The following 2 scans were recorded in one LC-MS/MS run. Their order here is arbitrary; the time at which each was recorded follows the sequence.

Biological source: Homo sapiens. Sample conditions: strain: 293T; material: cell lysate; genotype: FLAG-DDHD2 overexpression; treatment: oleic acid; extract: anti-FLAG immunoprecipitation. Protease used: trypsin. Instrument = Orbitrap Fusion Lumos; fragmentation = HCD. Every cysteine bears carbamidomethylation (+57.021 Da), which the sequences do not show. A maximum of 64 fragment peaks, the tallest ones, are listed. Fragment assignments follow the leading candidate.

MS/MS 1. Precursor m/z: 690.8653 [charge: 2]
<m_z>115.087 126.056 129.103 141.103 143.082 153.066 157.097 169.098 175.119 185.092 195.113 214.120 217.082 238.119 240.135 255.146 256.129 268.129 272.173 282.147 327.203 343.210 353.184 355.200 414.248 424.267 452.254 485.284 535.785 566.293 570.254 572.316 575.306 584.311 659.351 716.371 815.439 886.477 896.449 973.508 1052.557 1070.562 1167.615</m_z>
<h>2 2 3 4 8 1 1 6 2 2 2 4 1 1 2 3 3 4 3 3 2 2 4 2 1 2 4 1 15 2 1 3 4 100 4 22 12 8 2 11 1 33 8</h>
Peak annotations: [(175.119, "y(1)"), (272.173, "y(2)"), (343.210, "y(3)"), (414.248, "y(4)"), (485.284, "y(5)"), (572.316, "y(6)"), (659.351, "y(7)"), (716.371, "y(8)"), (815.439, "y(9)"), (886.477, "y(10)"), (973.508, "y(11)"), (1070.562, "y(12)"), (535.785, "y(12)^2"), (1167.615, "y(13)"), (584.311, "y(13)^2"), (143.082, "b(2)"), (214.120, "b(3)"), (566.293, "b(7)"), (896.449, "b(11)"), (255.146, "y(2)-NH3"), (1052.557, "y(12)-H2O"), (575.306, "y(13)-H2O^2"), (115.087, "a(2)"), (129.103, "int VG-CO"), (141.103, "int AP-CO"), (157.097, "int VG"), (169.098, "int AP"), (185.092, "int PS"), (195.113, "int PP"), (238.119, "int PSA-H2O"), (240.135, "int AAP"), (256.129, "int PSA"), (282.147, "int PPS"), (353.184, "int APPS"), (355.200, "int PSAV"), (452.254, "int PPSAV")]
Peptide call: AAAPPSAVGSSAAAPR
Confidence in the match: confident
Recorded at 15.6 min

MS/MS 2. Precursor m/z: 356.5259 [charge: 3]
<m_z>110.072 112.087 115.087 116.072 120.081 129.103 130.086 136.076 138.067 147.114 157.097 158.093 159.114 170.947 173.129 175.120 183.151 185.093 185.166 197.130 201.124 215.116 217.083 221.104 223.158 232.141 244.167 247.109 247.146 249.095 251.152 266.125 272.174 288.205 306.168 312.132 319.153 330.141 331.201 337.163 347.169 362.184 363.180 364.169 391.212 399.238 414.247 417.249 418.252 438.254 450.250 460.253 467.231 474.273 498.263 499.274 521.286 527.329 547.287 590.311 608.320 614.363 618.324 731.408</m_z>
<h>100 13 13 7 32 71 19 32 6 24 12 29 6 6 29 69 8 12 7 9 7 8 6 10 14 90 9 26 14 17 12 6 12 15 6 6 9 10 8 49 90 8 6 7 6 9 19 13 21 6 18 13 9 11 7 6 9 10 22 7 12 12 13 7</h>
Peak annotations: [(175.120, "y(1)"), (232.141, "y(2)"), (347.169, "y(3)"), (460.253, "y(4)"), (547.287, "y(5)"), (618.324, "y(6)"), (731.408, "y(7)"), (337.163, "b(3)"), (450.250, "b(4)"), (521.286, "b(5)"), (608.320, "b(6)"), (158.093, "y(1)-NH3"), (215.116, "y(2)-NH3"), (330.141, "y(3)-NH3"), (319.153, "b(3)-H2O"), (590.311, "b(6)-H2O"), (173.129, "int SI-CO"), (201.124, "int SI"), (223.158, "int HI-CO"), (251.152, "int HI"), (266.125, "int QH"), (110.072, "H immonium"), (112.087, "R-NH3 immonium")]
Peptide call: AQHIASIDGR
Confidence in the match: confident
Recorded at 12.1 min